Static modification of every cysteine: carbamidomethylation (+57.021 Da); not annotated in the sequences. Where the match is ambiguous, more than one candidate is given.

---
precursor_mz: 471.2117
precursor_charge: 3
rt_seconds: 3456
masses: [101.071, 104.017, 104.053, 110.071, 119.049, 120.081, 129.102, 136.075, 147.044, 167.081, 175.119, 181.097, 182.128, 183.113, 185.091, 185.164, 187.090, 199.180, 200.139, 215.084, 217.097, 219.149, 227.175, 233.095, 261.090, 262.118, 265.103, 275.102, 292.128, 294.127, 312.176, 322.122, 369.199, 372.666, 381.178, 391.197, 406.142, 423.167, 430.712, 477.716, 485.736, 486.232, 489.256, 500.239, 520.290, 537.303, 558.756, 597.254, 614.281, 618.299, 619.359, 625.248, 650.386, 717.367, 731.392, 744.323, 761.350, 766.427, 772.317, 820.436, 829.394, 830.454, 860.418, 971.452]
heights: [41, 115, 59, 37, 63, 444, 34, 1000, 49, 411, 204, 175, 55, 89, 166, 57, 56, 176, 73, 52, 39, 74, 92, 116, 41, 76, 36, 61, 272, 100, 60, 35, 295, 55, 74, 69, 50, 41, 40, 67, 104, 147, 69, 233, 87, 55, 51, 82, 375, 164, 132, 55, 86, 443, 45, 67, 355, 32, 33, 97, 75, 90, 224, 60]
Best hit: EMYQVFNMGHR
Conf.: 99%
Could also be: n/a
PTMs: none
Explained intensity: 55%
Organism: Segatella baroniae
Measured neutral mass: 1410.613 Da
Fragment ions: y(1) 175.119, y(2) 312.176, y(3) 369.199, y(4) 500.239, y(5) 614.281, y(6) 761.350, y(6)^2 381.178, y(7) 860.418, y(7)^2 430.712, b(2) 261.090, y(5)-NH3 597.254, y(6)-NH3 744.323, y(6)-NH3^2 372.666, y(8)-NH3 971.452, y(8)-NH3^2 486.232, b(3)-H2O 406.142, a(2) 233.095, int(FN) 262.118, int(YQ) 292.128, int(YQV) 391.197, int(MYQ) 423.167, imm Q 101.071, imm M 104.053, imm H 110.071, imm F 120.081, imm Y 136.075

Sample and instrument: Biological source: Segatella baroniae B14. Experimental condition: strain: B14; material: cells; medium: M2-B. The sample was digested using trypsin. The peptide ions were fragmented by HCD; the mass spectrometer was Q Exactive HF.